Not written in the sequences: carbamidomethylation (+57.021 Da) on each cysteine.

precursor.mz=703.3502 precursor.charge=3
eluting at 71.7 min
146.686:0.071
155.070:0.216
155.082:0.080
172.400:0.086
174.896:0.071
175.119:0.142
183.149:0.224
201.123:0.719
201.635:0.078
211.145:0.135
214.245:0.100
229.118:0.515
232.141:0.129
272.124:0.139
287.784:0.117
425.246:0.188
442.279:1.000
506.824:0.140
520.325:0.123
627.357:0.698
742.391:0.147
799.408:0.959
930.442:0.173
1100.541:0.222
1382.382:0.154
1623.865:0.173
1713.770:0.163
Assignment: DLIGPAMYFGLMGDGQPIGR
Confidence in the match: highly likely, 90%
Mods: none
Chemical formula: C94H146N24O27S2
Mass error: +2.7 ppm
Cleavages seen: 9 of 19
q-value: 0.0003
Measured neutral mass: 2107.029 Da
Identified fragments: 175.119 (y1); 232.141 (y2); 442.279 (y4); 627.357 (y6); 742.391 (y7); 799.408 (y8); 930.442 (y9); 1100.541 (y11); 229.118 (b2); 425.246 (y4-NH3); 201.123 (a2); 155.082 (internal-GP); 183.149 (internal-PI-CO); 211.145 (internal-PI)

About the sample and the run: Organism of origin: Glycine max. Proteins were subjected to digestion with trypsin. Instrument for these spectra: Q Exactive.